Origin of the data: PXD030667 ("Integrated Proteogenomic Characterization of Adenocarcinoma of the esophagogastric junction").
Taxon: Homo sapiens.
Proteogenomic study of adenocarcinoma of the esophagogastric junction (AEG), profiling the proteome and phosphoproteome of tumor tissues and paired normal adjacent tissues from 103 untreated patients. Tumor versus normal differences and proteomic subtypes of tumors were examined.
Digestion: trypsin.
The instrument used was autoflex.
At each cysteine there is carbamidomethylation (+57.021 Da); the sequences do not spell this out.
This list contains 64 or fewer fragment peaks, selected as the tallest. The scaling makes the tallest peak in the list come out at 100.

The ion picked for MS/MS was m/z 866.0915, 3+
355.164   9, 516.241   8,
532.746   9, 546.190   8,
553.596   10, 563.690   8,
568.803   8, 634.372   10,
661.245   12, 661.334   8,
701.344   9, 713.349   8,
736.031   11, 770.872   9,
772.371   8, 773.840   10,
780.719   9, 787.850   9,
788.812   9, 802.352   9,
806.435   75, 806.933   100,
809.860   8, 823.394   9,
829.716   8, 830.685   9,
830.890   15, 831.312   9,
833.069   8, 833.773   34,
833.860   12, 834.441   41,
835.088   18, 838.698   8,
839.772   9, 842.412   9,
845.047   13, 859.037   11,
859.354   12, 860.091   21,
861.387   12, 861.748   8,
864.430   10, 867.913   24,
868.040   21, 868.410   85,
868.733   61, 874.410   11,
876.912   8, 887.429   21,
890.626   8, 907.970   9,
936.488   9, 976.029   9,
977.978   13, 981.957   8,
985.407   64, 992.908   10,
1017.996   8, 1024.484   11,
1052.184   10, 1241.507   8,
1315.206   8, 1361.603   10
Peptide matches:
  HS[Phospho]PIQNLDPPLRPDSGSAPPPAPR (prob. 60%)
Observed mass: 2595.253 Da
Annotated peaks: 634.372 (y6), 806.435 (y16(2+)), 806.933 (y16(2+) M+1), 830.890 (b14(2+)), 860.091 (prec-H2O(3+)), 874.410 (b15(2+)), 887.429 (b8-H3PO4), 936.488 (y10), 981.957 (b18(2+)), 985.407 (b8)